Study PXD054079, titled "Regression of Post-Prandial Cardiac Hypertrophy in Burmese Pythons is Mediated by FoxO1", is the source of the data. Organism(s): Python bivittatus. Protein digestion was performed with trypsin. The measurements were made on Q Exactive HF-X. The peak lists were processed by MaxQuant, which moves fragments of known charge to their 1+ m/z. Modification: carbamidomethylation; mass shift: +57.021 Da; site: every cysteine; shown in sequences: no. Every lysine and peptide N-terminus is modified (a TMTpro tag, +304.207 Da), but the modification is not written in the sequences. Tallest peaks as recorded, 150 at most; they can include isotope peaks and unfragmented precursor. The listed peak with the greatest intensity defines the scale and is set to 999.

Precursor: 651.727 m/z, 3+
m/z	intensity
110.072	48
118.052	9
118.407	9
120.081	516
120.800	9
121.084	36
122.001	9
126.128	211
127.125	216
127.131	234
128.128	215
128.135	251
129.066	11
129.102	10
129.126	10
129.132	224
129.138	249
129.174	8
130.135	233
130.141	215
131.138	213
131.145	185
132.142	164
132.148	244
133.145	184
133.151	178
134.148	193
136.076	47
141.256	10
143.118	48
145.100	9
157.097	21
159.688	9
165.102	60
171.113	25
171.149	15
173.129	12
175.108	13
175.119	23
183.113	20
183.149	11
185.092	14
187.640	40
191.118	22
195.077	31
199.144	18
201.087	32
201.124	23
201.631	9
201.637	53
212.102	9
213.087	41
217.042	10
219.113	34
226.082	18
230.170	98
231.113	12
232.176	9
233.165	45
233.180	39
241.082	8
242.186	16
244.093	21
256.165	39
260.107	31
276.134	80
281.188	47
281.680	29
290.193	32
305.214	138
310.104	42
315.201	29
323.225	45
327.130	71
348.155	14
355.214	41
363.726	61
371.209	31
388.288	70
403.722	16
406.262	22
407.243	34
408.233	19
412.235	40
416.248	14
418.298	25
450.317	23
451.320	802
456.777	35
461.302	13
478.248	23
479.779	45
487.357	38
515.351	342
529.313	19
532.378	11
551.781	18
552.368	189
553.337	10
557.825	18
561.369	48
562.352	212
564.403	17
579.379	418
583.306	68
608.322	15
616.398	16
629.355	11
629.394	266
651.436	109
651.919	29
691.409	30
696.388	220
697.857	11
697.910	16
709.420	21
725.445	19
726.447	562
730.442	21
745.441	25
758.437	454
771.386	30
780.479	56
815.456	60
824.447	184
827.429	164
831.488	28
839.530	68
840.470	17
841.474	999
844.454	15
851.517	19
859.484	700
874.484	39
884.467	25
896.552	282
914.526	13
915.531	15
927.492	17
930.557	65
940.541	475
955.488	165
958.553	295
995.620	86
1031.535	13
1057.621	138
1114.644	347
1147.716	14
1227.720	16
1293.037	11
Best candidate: PLNETVVGIFQK
Chance of being right: 55%
Alternative assignments: PLNETVVGLFQK (prob. 40%)
Measured neutral mass: 1952.159 Da
Assigned peaks, taking the likeliest candidate:
ion	m/z
imm. F	120.081
imm. F isotope	121.084
reporter	126.128
reporter	127.125
reporter	127.131
reporter	128.128
reporter	128.135
internal VG-CO	129.102
reporter	129.126
reporter	129.132
reporter	129.138
reporter	130.135
reporter	130.141
reporter	131.138
reporter	131.145
reporter	132.142
reporter	132.148
reporter	133.145
reporter	133.151
reporter	134.148
internal GI-CO	143.118
internal VG	157.097
internal GI	171.113
internal VV-CO	171.149
internal TV-CO	173.129
internal TV-H2O	183.113
internal VV	199.144
internal TV	201.124
internal NE-H2O	226.082
internal NE	244.093
internal VVG	256.165
internal FQ	276.134
y2-NH3 2+	281.680
y2 2+	290.193
tag ion	305.214
y3-NH3 2+	355.214
y3 2+	363.726
y1	451.320
a2	487.357
b2	515.351
y2-H2O	561.369
y2-NH3	562.352
y2	579.379
b3	629.394
y3-NH3	709.420
y3	726.447
a4	730.442
b4	758.437
a5	831.488
y4	839.530
b5-H2O	841.474
b5	859.484
y5	896.552
a6	930.557
b6-H2O	940.541
b6	958.553
y6	995.620
b7	1057.621
b8	1114.644
b9	1227.720